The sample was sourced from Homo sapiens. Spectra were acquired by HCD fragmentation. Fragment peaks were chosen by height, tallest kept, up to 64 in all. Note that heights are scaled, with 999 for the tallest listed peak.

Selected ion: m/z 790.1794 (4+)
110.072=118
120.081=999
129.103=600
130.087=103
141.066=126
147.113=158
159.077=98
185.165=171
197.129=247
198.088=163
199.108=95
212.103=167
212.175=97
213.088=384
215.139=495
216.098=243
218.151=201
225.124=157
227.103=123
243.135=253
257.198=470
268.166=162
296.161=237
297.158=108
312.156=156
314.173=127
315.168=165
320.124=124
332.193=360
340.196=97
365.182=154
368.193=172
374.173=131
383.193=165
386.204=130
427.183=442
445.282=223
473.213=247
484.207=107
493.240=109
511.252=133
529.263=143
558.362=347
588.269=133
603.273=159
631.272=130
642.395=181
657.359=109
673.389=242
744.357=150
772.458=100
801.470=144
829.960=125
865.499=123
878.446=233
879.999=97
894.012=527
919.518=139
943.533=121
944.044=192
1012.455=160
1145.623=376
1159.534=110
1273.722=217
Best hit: KELASQPDVDGFLVGGASLKPEFVDIINAK
Posterior probability: 90%
Modifications: none
Calculated mass: 3156.6707 Da
Error: +5.6 ppm
Matched intensity: 48%
Cleavages seen: 11 of 29
Precursor neutral mass: 3156.688 Da
Peak identities: y1 147.113, y2 218.151, y3 332.193, y4 445.282, y5 558.362, y6 673.389, y7 772.458, y10 1145.623, y11 1273.722, y16++ 829.960, b6 657.359, y1-H2O 129.103, y1-NH3 130.087, y3-NH3 315.168, internal-GAS-H2O 198.088, internal-GAS 216.098, internal-ELA-H2O 296.161, internal-PDV 312.156, internal-ELA 314.173, internal-DGF 320.124, internal-PEF 374.173, internal-PDVD 427.183, internal-PDVDG 484.207, internal-PEFVD 588.269, internal-PDVDGF 631.272, imm. F 120.081